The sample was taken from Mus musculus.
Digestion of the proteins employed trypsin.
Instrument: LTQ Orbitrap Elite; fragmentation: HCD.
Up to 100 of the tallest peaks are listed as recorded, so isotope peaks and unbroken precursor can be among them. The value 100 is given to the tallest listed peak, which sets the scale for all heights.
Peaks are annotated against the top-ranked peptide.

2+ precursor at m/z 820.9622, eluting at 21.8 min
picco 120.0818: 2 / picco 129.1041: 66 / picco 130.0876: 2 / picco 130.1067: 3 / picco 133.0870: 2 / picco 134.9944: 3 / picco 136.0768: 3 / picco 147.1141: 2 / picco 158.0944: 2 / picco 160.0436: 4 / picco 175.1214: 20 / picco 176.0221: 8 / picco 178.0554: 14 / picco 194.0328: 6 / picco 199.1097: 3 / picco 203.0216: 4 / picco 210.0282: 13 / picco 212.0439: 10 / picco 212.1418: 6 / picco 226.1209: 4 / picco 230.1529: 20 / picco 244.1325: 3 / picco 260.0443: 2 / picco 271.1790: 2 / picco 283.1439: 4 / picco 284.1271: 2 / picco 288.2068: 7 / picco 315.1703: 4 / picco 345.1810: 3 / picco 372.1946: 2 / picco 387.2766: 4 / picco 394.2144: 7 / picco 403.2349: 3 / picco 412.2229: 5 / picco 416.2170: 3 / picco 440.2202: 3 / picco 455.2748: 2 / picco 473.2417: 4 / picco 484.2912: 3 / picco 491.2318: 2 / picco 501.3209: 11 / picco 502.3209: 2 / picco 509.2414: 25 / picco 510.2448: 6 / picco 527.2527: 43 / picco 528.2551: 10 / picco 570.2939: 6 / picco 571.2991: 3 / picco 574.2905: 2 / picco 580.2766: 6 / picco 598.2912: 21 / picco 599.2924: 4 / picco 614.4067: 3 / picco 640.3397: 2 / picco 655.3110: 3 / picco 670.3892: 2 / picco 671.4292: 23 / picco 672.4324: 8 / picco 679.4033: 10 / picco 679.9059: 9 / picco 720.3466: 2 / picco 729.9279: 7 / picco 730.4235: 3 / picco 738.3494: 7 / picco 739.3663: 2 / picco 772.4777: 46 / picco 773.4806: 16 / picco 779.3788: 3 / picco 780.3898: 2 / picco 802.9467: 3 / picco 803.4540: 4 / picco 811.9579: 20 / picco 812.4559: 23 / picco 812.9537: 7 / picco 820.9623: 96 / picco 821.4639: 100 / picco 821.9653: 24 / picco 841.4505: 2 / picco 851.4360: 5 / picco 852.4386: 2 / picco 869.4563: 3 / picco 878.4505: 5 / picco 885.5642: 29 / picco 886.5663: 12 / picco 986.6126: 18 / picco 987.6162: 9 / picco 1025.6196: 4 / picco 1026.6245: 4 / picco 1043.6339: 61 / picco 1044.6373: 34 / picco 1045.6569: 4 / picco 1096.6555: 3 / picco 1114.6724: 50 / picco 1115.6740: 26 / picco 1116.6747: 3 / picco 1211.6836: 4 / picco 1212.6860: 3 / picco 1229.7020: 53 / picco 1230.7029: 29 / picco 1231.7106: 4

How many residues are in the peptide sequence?
Its length is 16 residues.

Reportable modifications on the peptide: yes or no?
Yes, it is modified: cyclisation to pyroglutamate on the N-terminus.

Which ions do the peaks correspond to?
y1 175.12
y2 288.21
y3 387.28
y4 501.32
y5 614.41
y6 671.43
y7 772.48
y8 885.56
y9 986.61
y10 1043.63
y11 1114.67
y12 1229.70
y13^2+ 679.40
y14^2+ 729.93
b3 284.13
b4 412.22
b5 527.25
b6 598.29
b7 655.31
y1-NH3 158.09
y2-NH3 271.18
y4-NH3 484.29
y10-H2O 1025.62
y11-H2O 1096.66
y12-H2O 1211.68
b4-H2O 394.21
b5-H2O 509.24
b6-H2O 580.28
b8-H2O 738.35
b9-H2O 851.44
a6 570.29
precursor-H2O^2+ 811.96
precursor-NH3^2+ 812.46
precursor^2+ 820.96
internal TK-H2O 212.14
internal TK 230.15
internal KD 244.13
internal KDA 315.17
internal TKD 345.18
internal KDAG 372.19
internal ATKD 416.22
y4 M+1 502.32
b5-H2O M+1 510.24
b5 M+1 528.26
a6 M+1 571.30
b6 M+1 599.29
y6 M+1 672.43
y13^2+ M+1 679.91
y14^2+ M+1 730.42
y7 M+1 773.48
precursor-NH3^2+ M+1 812.95
precursor^2+ M+1 821.46
precursor^2+ M+2 821.97
b9-H2O M+1 852.44
y8 M+1 886.57
y9 M+1 987.62
y10-H2O M+1 1026.62
y10 M+1 1044.64
y11 M+1 1115.67
y11 M+2 1116.67
y12-H2O M+1 1212.69
y12 M+1 1230.70
y12 M+2 1231.71

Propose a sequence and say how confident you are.
[Gln->pyro-Glu]-QATKDAGTITGLNVLR
Match probability: 0.90